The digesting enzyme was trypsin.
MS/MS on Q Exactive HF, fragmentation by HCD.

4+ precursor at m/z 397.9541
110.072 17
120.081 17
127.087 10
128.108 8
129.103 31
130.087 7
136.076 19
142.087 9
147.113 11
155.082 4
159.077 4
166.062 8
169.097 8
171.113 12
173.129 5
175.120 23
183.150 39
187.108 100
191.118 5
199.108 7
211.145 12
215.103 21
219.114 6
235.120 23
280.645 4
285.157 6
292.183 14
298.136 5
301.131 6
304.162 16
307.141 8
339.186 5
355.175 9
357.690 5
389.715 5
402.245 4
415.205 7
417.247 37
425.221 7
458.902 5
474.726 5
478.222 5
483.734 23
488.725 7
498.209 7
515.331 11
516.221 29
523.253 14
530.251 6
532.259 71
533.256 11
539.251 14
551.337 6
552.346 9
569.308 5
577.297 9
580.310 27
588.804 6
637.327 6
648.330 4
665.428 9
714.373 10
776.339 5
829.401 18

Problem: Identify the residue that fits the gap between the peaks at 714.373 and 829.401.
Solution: The residue matching the gap of 115.028 is asparagine (N) with deamidation, residue mass 115.027.

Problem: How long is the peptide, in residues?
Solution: 14 residues.

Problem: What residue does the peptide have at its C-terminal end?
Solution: Lysine, written K.

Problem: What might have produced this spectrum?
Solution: DVTPIPHN[Deamidated]GC[Carbamidomethyl]RPPK (0.99)

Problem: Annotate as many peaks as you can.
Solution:
187.108 a2+
532.259 y9++
129.103 y1-H2O+
483.734 y8++
215.103 b2+
829.401 y7+
110.072 immonium H
171.113 y3++
147.113 y1+
714.373 y6+
355.175 y9+++
425.221 y11+++
415.205 y7++
130.087 y1-NH3+
637.327 y11++
588.804 y10++
458.902 y12+++
357.690 y6++